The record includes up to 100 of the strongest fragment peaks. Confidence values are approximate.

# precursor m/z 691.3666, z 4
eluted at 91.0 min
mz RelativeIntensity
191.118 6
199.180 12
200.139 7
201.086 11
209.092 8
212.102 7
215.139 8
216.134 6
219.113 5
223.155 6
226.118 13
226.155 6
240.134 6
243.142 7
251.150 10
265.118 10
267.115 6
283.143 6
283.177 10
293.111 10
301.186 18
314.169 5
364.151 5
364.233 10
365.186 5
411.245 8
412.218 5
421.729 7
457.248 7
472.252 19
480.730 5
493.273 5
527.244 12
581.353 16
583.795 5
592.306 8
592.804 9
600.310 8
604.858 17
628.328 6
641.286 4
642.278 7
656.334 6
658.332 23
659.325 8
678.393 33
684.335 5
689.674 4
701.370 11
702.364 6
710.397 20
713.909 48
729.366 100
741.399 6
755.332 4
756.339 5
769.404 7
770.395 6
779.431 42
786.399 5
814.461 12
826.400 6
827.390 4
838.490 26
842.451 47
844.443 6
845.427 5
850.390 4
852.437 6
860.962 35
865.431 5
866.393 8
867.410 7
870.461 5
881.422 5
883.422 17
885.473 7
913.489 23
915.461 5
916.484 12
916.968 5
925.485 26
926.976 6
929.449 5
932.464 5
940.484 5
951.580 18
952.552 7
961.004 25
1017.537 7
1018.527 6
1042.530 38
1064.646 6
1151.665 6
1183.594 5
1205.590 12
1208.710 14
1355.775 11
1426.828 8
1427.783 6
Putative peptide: RTVDWALAEYMAFGSLLKEGIHVR - 99%
Modifications: none; Precursor error: -0.0 ppm; Intensity explained: 65%; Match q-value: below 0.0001
Explained peaks: {"int AF-CO": 191.118, "int AE": 201.086, "int AF": 219.113, "int IH-CO": 223.155, "int IH": 251.150, "int EY-CO": 265.118, "int EY": 293.111, "int LAE": 314.169, "int AEY": 364.151, "b6²⁺": 365.186, "y3": 411.245, "b7²⁺": 421.729, "b8²⁺": 457.248, "b4": 472.252, "y5": 581.353, "y11²⁺": 604.858, "b5": 658.332, "y12²⁺": 678.393, "a6": 701.370, "y6": 710.397, "y13²⁺": 713.909, "b6": 729.366, "y14²⁺": 779.431, "a7": 814.461, "y7": 838.490, "b7": 842.451, "y15²⁺": 860.962, "b8": 913.489, "y16-H2O²⁺": 916.484, "y16-NH3²⁺": 916.968, "y16²⁺": 925.485, "y8": 951.580, "y17²⁺": 961.004, "y18²⁺": 1017.537, "b18-NH3²⁺": 1018.527, "b9": 1042.530, "y9": 1064.646, "b10": 1205.590, "y11": 1208.710, "y12": 1355.775, "y13": 1426.828}

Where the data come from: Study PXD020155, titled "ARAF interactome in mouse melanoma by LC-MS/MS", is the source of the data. The analysed material came from Mus musculus. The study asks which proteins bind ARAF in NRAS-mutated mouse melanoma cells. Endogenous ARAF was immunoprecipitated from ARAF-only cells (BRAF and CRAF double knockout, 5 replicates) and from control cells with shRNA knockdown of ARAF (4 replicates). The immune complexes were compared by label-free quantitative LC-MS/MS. The sample: strain: NRAS-mutated mouse melanoma cells; material: cultured melanoma cells; medium: HAM F-12 with 10% fetal bovine serum; extract: anti-ARAF immunoprecipitation, on-bead tryptic digest. Cleaved with trypsin. Instrument and fragmentation method: Q Exactive HF-X, HCD.